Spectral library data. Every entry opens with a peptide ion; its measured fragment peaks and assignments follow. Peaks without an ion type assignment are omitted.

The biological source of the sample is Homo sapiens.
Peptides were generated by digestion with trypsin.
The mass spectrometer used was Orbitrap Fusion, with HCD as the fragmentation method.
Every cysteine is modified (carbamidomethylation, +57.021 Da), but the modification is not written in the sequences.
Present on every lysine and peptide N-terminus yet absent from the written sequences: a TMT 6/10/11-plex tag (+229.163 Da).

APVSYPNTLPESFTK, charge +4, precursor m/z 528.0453
120.0803 <6575> "imm F"
136.0752 <10000> "imm Y"
184.1085 <413> "internal PN-CO"
197.1289 <457> "internal PV"
199.1070 <1067> "internal PE-CO"
212.1024 <2000> "internal PN"
216.0989 <467> "internal NT"
227.1013 <1334> "internal PE"
230.1697 <4212> "tag ion"
273.2112 <1233> "a1"
295.1386 <2250> "internal PNT-H2O"
301.2062 <6935> "b1"
313.1496 <2556> "internal PNT"
376.2747 <4769> "y1"
426.2352 <674> "internal PNTL"
460.2602 <440> "y6-H2O^2+"
469.3369 <490> "a3"
477.3224 <4481> "y2"
497.3263 <1824> "b3"
556.3627 <742> "a4"
566.3483 <2780> "b4-H2O"
584.3589 <4371> "b4"
624.3893 <746> "y3"
693.4077 <752> "y4-H2O"
711.4210 <905> "y4"
719.4252 <1040> "a5"
729.4108 <635> "b5-H2O"
747.4258 <2491> "b5"
840.4688 <416> "y5"
919.5043 <747> "y6-H2O"
937.5153 <1677> "y6"
Reliability: firm

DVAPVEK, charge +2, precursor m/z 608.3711
169.0955 <360> "internal AP"
169.1333 <455> "internal PV-CO"
197.1279 <369> "internal PV"
230.1698 <7975> "tag ion"
268.1636 <248> "internal VAP"
345.1965 <10000> "b1"
376.2749 <4650> "y1"
416.2704 <3451> "a2"
444.2648 <6638> "b2"
487.3080 <1769> "a3"
505.3184 <2857> "y2"
515.3021 <7625> "b3"
599.3633 <587> "precursor-H2O^2+"
604.3840 <944> "y3"
612.3557 <832> "b4"
683.4277 <1036> "y4-H2O"
701.4383 <9973> "y4"
711.4230 <1653> "b5"
772.4744 <3667> "y5"
840.4667 <1621> "b6"
871.5515 <1657> "y6"
Reliability: firm